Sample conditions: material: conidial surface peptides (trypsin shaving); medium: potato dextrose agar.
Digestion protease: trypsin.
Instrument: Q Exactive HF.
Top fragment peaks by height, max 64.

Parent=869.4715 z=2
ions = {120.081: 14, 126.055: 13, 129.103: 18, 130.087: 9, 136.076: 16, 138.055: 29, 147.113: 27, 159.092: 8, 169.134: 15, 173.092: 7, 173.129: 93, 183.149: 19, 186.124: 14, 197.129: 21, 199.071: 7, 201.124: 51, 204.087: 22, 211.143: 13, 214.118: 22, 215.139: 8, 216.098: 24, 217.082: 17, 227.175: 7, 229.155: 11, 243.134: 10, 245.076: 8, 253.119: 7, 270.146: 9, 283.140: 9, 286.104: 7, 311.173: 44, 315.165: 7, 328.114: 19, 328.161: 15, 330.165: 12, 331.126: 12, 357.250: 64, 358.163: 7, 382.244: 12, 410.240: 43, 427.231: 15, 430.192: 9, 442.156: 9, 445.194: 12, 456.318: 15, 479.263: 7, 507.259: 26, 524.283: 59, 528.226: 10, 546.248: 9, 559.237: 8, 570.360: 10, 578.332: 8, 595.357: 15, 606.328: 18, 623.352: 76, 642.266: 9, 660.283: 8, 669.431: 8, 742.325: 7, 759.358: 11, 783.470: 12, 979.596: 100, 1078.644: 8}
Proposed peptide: SLEDTNVPVNVNVPIK
Confidence: very strong
PTMs: none; Chemical formula: C76H128N20O26; Precursor mass error: -1.4 ppm; Share of listed intensity explained: 63%; Bond coverage: 12 of 15; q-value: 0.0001; Source protein: Uncharacterized protein (CNMCM8927_000187, A0AAN5YJS6); Termini: one end was not made by the enzyme; Residues the ladder does not order: S1-L2, P8-V9, P14-I15
Peak labels: y1-H2O at 129.103, y1-NH3 at 130.087, y1 at 147.113, a2 at 173.129, b2 at 201.124, NVP internal at 311.173, TNV internal at 315.165, NVN internal at 328.161, b3 at 330.165, DTN internal at 331.126, y3 at 357.250, LED internal at 358.163, NVPV internal at 410.240, VNVN internal at 427.231, DTNV internal at 430.192, b4 at 445.194, y4 at 456.318, PVNVN internal at 524.283, b5-H2O at 528.226, b5 at 546.248, y5 at 570.360, PVNVNV internal at 623.352, b6-H2O at 642.266, b6 at 660.283, y6 at 669.431, b7-NH3 at 742.325, b7 at 759.358, y7 at 783.470, y9 at 979.596, y10 at 1078.644